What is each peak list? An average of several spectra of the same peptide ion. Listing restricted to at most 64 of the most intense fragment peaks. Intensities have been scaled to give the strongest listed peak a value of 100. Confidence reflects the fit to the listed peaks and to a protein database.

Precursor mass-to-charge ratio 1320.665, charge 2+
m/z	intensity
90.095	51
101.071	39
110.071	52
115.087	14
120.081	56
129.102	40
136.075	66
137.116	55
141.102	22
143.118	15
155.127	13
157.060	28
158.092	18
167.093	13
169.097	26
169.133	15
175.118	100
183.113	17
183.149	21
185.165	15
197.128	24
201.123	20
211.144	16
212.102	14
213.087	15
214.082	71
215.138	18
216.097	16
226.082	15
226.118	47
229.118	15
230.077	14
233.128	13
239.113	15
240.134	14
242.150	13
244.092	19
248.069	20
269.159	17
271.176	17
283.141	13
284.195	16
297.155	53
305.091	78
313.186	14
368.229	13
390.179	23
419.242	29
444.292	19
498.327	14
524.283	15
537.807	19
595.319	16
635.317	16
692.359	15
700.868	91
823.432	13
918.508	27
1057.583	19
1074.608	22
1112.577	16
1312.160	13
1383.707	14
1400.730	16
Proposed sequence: SC(cam)GLPAGAVQAIDNPDRALVSEMLR
Reliability: probable
Other possibilities: none in contention
Chemical formula: C110H186N34O37S2
Order not fixed by the main ion series: S1-C2, L4-D13, N14-D16, A18-V20, S21-E22, M23-L24
Fragment annotation: 101.071 imm. Q, 158.092 y1-NH3, 175.118 y1, 226.118 internal PAG, 248.069 b2, 271.176 y2-NH3, 284.195 internal ALV, 297.155 internal PAGA, 305.091 b3, 313.186 internal QAI, 419.242 y3, 524.283 internal PAGAVQ, 635.317 y5, 692.359 y12-NH3 2+, 700.868 y12 2+, 918.508 y8, 1057.583 y9-NH3, 1074.608 y9, 1312.160 precursor-NH3 2+, 1383.707 y12-NH3, 1400.730 y12

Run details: Taxon: Escherichia coli. Precursor fragmentation: HCD.